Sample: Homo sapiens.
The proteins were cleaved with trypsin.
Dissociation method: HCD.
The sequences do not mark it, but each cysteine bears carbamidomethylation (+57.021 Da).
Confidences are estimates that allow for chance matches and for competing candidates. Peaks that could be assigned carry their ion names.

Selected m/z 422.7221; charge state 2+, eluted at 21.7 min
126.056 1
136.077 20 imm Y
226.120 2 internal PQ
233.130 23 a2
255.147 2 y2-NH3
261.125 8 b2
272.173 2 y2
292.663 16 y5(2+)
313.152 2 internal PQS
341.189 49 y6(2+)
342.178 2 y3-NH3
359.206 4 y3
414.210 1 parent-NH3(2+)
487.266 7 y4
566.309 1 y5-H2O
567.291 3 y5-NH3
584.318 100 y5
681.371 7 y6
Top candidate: YPPQSPR [99%]
Modified residues: none
Mass error: +6.8 ppm
Protein: Aldehyde dehydrogenase family 3 member B1 (ALDH3B1, P43353)
Location: 443-449
Protein's organism: Homo sapiens
Order taken from the database: P6-R7